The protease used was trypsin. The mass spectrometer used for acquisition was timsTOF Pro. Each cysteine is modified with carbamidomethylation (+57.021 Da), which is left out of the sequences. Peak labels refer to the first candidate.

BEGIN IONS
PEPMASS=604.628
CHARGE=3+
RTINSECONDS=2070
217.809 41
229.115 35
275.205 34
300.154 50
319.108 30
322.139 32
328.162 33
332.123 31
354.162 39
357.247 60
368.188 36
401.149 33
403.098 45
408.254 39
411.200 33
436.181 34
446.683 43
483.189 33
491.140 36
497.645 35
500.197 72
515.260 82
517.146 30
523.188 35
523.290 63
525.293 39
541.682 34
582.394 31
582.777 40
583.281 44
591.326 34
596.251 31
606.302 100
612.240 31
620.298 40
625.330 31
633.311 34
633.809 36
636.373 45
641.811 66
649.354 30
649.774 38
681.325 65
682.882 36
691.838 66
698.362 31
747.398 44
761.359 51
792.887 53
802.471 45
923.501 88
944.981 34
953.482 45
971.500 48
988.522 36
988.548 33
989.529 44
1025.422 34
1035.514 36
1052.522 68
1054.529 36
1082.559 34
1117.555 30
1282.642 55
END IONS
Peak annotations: 275.205 = y2 +KK, 523.290 = y4 +TM(ox), 636.373 = y5 +I, 1052.522 = y9, 641.811 = y11++ +TE, 229.115 = b2 +VE, 300.154 = b3 +A, 747.398 = y6-H2O, 988.522 = y9-CH4SO, 1035.514 = y9-NH3, 582.777 = y10-NH3++, 583.281 = y10-NH3++ iso1, 989.529 = y9-CH4SO iso1
Putative peptide: VEAMVTEEGTEITM(ox)KK
Conf.: secure
Chemical formula: C75H130N18O29S2; Matched intensity: 22%; Backbone bonds with an ion: 7 of 15; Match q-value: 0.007; Measured neutral mass: 1810.862 Da; Order taken from the database: V1-E2, M4-V5, T6-E7, E8-E11, T13-M14